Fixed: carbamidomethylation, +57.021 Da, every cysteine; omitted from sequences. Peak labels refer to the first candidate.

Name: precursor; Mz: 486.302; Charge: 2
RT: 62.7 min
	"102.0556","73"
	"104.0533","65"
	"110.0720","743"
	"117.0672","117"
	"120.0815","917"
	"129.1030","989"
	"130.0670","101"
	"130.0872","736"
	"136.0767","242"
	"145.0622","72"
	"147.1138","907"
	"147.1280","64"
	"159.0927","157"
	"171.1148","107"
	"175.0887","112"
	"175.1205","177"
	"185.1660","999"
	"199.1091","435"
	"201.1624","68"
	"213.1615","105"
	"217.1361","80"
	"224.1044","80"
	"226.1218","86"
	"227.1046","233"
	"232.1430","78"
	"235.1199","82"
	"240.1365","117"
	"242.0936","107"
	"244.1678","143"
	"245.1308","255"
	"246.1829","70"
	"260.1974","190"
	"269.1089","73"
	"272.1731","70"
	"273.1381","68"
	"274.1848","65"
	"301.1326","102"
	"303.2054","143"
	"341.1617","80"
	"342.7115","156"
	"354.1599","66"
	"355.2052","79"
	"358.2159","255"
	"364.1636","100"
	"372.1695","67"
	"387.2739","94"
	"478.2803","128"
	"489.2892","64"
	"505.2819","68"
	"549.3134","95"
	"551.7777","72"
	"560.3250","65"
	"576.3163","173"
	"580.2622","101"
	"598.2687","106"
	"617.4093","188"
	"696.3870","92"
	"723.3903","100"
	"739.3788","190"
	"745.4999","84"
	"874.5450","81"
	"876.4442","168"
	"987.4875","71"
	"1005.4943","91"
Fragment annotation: imm(E) = 102.0556; imm(F) = 120.0815; y(1)-H2O+ = 129.1030; y(1)-NH3+ = 130.0872; y(1)+ = 147.1138; a(2)+ = 199.1091; b(2)+ = 227.1046; y(2)+ = 260.1974; b(3)+ = 355.2052; int(PFI) = 358.2159; y(5)+ = 617.4093; y(6)+ = 745.4999; y(7)+ = 874.5450
Call: PEKPFILK [very high]
Elemental formula: C48H78N10O11
Calculated mass: 970.5852 Da
Share of listed intensity explained: 43%
Cleavages seen: 5 of 7
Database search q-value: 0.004
Measured neutral mass: 970.589 Da
Peptide ends: one end was not made by the enzyme
Residues the ladder does not order: P4-I6

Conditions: Sample species: Bombyx mori. Sample details: material: whole animal; time: egg, freshly laid (white); stage: egg. The proteins underwent trypsin digestion. Note that the data were acquired on Orbitrap Exploris 480 with HCD fragmentation.